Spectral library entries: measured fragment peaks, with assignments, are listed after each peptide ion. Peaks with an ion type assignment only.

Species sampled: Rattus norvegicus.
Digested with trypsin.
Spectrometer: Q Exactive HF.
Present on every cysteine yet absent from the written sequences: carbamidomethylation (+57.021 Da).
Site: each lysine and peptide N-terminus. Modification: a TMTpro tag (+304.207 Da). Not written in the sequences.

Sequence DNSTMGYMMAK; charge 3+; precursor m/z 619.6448
136.076|944 <Imm-Y>
175.090|34 <internal MA-28>
189.069|25 <internal MG>
193.097|73 <internal GY-28>
203.085|15 <internal MA>
221.092|15 <internal GY>
235.093|55 <internal MM-28>
263.088|23 <internal MM>
267.116|38 <internal YM-28>
295.111|15 <internal YM>
305.214|39 <cleaved tag>
327.202|13 <y3^2>
352.132|31 <internal MGY>
420.241|62 <b1>
451.319|495 <y1>
522.357|653 <y2>
534.284|75 <b2>
593.320|16 <a3>
603.305|68 <b3-18>
621.316|110 <b3>
653.397|438 <y3>
694.368|47 <a4>
704.353|336 <b4-18>
722.363|381 <b4>
784.436|163 <y4>
825.409|27 <a5>
835.394|126 <b5-18>
853.403|147 <b5>
882.429|20 <a6>
892.413|71 <b6-18>
893.403|19 <b6-17>
910.425|1000 <b6>
1004.520|22 <y6>
1045.493|135 <a7>
1073.489|264 <b7>
1204.527|41 <b8>
Probability: 0.99